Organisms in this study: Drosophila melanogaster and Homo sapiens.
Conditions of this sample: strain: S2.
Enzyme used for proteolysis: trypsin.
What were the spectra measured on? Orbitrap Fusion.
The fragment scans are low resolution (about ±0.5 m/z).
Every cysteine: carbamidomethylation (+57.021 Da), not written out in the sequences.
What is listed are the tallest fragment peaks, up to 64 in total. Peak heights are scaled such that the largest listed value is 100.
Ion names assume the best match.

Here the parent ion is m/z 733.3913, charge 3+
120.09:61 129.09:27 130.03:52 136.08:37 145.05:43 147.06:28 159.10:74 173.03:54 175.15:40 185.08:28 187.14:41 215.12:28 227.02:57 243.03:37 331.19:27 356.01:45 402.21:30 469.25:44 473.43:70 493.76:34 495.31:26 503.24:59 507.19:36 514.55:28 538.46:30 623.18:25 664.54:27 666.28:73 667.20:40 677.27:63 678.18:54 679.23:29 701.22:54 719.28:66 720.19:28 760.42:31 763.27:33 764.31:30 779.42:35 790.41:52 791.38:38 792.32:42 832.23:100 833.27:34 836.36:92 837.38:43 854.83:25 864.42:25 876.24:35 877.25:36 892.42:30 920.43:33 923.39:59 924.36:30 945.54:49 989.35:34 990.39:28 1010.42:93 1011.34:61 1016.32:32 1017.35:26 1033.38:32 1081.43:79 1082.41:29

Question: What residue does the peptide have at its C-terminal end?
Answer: K, lysine.

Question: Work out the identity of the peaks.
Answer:
y1 +K: 147.06
y3 +AL: 331.19
y4 +A: 402.21
y5 +T: 503.24
y6 +Y: 666.28
y8 +GL: 836.36
y9 +S: 923.39
y10 +S: 1010.42
y11 +A: 1081.43
b2 +AT: 173.03
b6-H2O: 623.18
a2: 145.05
y7 or y15^2+: 779.42
imm. Y: 136.08
y6 M+1: 667.20
y8 M+1: 837.38
y9 M+1: 924.36
y10 M+1: 1011.34
y11 M+1: 1082.41

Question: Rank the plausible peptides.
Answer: ATPEELSYLLASSGLYTAALK (confidence 99%)